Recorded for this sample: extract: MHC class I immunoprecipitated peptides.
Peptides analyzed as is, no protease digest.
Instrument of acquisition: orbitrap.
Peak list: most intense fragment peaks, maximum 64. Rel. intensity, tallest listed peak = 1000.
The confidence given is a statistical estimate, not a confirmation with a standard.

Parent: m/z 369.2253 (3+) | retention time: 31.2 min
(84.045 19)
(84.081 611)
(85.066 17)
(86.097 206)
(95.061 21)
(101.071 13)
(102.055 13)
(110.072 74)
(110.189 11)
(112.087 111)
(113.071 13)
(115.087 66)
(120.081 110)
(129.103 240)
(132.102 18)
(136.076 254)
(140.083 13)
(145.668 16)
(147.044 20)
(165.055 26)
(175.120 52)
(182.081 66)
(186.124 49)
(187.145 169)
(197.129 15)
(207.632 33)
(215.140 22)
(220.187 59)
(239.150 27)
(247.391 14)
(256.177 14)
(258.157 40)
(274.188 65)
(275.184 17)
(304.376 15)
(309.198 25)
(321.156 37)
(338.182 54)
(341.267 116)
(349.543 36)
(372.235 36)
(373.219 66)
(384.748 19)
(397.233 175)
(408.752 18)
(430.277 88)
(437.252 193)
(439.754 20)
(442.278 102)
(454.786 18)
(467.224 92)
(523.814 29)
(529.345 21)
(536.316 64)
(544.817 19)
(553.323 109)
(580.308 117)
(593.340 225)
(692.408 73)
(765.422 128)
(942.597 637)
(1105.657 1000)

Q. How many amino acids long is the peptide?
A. Its length is 9 residues.

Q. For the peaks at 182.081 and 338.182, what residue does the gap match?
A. A residue mass of 156.101, that of arginine (R), matches the observed gap of 156.101.

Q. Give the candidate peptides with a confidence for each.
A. RTRVGVVRY - 99%

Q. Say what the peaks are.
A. p (1105.657), imm Y (136.076), y5 (593.340), y3 (437.252), b3-NH3 (397.233), imm R-NH3 (112.087), b5-NH3 (553.323), y6 (692.408), y1 (182.081), y4 (536.316), y2 (338.182), b2 (258.157), y2-NH3 (321.156), b3^2 (207.632), b7^2 (384.748)

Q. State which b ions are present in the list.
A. b2, b3 and b7.

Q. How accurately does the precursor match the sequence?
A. Against the calculated m/z of 369.2245, the error is +2.2 ppm.

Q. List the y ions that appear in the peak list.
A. y1, y2, y3, y4, y5 and y6.

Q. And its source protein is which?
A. Collagen alpha-1(XXII) chain (COL22A1, Q8NFW1), residues 74 to 82.